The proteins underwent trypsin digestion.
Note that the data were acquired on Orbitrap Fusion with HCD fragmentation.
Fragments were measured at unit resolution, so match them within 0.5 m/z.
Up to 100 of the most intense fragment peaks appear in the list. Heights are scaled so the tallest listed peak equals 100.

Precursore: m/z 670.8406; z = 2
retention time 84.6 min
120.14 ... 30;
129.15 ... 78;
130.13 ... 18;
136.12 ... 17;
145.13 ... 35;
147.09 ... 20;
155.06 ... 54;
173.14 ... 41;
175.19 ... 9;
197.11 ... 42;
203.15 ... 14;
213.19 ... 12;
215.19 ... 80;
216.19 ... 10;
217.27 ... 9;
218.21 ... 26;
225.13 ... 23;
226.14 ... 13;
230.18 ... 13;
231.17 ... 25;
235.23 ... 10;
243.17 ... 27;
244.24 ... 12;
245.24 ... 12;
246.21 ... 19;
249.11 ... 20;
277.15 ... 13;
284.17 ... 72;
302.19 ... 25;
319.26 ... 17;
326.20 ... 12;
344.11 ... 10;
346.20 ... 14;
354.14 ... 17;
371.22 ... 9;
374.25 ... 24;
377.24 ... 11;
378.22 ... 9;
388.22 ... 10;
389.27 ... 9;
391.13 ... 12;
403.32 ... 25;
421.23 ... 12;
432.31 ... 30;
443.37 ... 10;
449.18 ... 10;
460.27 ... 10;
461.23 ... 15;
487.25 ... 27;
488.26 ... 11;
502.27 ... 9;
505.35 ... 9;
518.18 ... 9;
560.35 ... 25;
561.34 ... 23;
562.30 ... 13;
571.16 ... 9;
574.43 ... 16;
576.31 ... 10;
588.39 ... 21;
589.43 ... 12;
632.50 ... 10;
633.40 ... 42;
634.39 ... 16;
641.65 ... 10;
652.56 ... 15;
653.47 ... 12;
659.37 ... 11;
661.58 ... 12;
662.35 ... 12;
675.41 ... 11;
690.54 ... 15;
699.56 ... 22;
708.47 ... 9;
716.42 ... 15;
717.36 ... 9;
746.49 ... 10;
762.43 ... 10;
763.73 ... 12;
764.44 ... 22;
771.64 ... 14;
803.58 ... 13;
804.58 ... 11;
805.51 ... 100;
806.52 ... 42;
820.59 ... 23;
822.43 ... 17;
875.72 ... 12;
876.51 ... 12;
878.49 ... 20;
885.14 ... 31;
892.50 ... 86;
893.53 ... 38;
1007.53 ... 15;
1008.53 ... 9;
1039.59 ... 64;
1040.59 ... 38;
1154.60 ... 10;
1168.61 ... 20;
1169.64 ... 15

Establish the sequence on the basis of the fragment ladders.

Precursor m/z 670.8406 at 2+ works out to 1339.667 Da neutral mass.

From the C-terminus, the y series, with water plus one proton (19.018) as its origin:
y2 218.21: +199.19 = a gap that may be A + K/Q (this step gives no order)
y3 319.26: +101.05 = T
y4 432.31: +113.05 = L/I
y5 561.34: +129.03 = E
y6 708.47: +147.13 = F
y7 805.51: +97.04 = P
y8 892.50: +86.99 = S
y9 1039.59: +147.09 = F
y10 1168.61: +129.02 = E
The last y ion falls 172.06 short of MH+, which corresponds to a gap that may be A + T, or D + G (this step gives no order)

b-ion ladder, read starting at the N-terminus, from a single proton (1.007):
b2 173.14: +172.13 = a gap that may be A + T, or D + G (this step gives no order)
b3 302.19: +129.05 = E
b4 449.18: +146.99 = F
b6 633.40: +184.22 = a gap that may be A + L/I, or P + S (this step gives no order)

Reading, N- to C-terminus: {172.13}EFSPFELT{199.19} (unresolved stretches are given as masses). Leu and Ile weigh the same, so both are written L.

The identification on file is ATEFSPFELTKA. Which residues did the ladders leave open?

172.13 Da is AT, whose residues add up to 172.085.
199.19 Da is KA, whose residues add up to 199.132.
The whole peptide comes to 1339.666 Da, against 1339.667 measured.

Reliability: almost certain
Annotation:
  218.21 y2
  319.26 y3
  432.31 y4
  561.34 y5
  708.47 y6
  805.51 y7
  403.32 y7^2
  892.50 y8
  1039.59 y9
  1168.61 y10
  173.14 b2
  302.19 b3
  449.18 b4
  633.40 b6
  155.06 b2-H2O
  284.17 b3-H2O
  518.18 b5-H2O
  762.43 b7-H2O
  145.13 a2
  421.23 a4
  120.14 immonium F
  634.39 b6 isotope
  806.52 y7 isotope
  893.53 y8 isotope
  1040.59 y9 isotope
  1169.64 y10 isotope